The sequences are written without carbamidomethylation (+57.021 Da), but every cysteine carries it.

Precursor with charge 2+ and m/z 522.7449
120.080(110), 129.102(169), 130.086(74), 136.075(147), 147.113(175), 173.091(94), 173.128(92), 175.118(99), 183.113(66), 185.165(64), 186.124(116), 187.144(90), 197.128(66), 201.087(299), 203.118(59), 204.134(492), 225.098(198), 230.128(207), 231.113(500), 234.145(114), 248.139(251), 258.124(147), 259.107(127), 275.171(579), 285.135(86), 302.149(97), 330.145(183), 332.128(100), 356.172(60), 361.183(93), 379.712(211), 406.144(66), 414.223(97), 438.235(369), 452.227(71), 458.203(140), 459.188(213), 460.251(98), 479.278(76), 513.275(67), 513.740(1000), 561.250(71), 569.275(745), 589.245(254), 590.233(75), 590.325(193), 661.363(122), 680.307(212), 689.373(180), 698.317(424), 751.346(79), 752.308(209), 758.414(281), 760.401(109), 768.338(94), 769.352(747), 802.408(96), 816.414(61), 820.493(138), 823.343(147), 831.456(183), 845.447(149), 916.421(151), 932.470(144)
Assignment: QFAEMYAGK
Est. probability: 99%
Mods: none
Theoretical neutral mass: 1043.4746 Da
Precursor mass error: +0.6 ppm
Explained intensity: 64%
Bond coverage: 8 of 8
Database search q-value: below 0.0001
From protein: Elongation factor 2 (eef-2, P29691)
Observed mass: 1043.475 Da
Stretches of unproven order: none
What each peak is: 513.740: precursor-H2O++, 769.352: y7, 569.275: y5, 275.171: y3, 204.134: y2, 698.317: y6, 438.235: y4, 201.087: internal AE, 589.245: b5-H2O, 248.139: a2, 459.188: b4-NH3, 680.307: y6-H2O, 752.308: b6-H2O, 330.145: b3-NH3, 147.113: y1, 129.102: y1-H2O, 916.421: y8, 258.124: b2-H2O, 823.343: b7-H2O, 136.075: immonium Y, 458.203: b4-H2O, 259.107: b2-NH3, 186.124: y2-H2O, 120.080: immonium F, 332.128: internal AEM, 173.091: internal AE-CO, 751.346: y7-H2O, 590.233: b5-NH3, 130.086: y1-NH3

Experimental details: The material is from Caenorhabditis elegans. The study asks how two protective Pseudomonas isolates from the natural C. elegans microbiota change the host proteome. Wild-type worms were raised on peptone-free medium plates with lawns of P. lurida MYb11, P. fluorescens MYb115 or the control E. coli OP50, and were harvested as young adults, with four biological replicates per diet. Conditions of this sample: material: whole body; genotype: wild type; treatment: Escherichia coli OP50 (control); time: 12 h post L4 (young adult); medium: peptone-free medium plates. The peptides result from digestion with trypsin. The spectra come from Orbitrap Fusion Lumos, and fragmentation was by HCD.